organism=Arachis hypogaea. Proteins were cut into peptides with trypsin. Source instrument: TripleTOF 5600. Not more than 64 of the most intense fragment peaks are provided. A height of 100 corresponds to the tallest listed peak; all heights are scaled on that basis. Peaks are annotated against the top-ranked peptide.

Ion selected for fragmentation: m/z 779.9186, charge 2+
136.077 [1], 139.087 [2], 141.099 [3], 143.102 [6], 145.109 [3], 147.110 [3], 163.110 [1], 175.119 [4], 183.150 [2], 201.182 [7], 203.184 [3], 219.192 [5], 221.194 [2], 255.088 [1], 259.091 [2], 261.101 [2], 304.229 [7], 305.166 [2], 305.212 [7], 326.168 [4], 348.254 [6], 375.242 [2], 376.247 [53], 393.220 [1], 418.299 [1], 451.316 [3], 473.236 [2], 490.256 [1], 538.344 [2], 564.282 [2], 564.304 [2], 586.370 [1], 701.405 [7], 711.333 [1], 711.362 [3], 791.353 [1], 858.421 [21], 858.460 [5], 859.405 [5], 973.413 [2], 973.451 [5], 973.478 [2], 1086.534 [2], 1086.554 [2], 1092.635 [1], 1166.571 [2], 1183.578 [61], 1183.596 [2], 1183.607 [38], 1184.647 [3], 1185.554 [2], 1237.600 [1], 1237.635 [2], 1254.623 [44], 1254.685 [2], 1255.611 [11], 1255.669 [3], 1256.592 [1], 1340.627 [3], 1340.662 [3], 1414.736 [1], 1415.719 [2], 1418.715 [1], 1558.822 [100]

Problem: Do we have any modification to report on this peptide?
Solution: Yes. What should be reported: an iTRAQ 8-plex tag on the N-terminus and deamidation on N4.

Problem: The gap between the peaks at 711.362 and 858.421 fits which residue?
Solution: A gap of 147.059 fits phenylalanine (F), residue mass 147.068.

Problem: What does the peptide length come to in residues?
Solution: 11 amino acid residues.

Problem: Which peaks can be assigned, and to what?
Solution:
175.119	y(1)
305.166	y(2)-17
305.212	intact tag
326.168	int. PLN(deam)
348.254	a(1)
376.247	b(1)
393.220	y(3)
473.236	int. PLN(deam)F
564.282	y(5)
701.405	b(4)
711.362	y(6)
858.421	y(7)
973.451	y(8)
1086.534	y(9)
1166.571	y(10)-17
1183.596	y(10)
1237.635	b(9)
1558.822	parent

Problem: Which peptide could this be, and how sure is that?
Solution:
1) (itraq8)-APLN(deam)FFGNAFR: 0.99

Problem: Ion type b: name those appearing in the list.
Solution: b1, b4 and b9.

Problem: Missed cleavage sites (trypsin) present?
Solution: The peptide contains none.

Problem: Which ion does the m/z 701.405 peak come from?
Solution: The peak at m/z 701.405 is the ion b(4), which here means the first 4 residues (APLN), charge 1+.

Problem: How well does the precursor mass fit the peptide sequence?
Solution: Calculated m/z: 779.9196; error: -1.3 ppm.